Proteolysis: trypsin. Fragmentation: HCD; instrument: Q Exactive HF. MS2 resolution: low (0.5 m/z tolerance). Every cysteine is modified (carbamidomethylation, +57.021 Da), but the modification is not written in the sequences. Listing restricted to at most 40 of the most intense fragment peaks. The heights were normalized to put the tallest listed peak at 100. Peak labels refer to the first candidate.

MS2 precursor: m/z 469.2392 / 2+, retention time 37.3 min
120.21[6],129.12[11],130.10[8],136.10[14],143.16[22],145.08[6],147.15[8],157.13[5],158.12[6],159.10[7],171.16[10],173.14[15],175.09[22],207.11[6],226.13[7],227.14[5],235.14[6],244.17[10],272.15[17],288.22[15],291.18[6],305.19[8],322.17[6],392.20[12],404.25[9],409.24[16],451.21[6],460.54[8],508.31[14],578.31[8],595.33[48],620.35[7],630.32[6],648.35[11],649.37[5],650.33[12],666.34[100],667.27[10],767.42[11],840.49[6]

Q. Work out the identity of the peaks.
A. 120.21 Imm-F, 145.08 a2, 157.13 y1-H2O, 158.12 y1-NH3, 173.14 b2, 175.09 y1, 244.17 a3, 272.15 b3, 305.19 y2-NH3, 322.17 y2, 392.20 y3-NH3, 409.24 y3, 508.31 y4, 578.31 y5-NH3, 595.33 y5, 648.35 y6-H2O, 666.34 y6, 667.27 y6 iso1

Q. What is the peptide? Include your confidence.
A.
1) DGVASVSFR (confident)

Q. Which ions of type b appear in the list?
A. b2 and b3.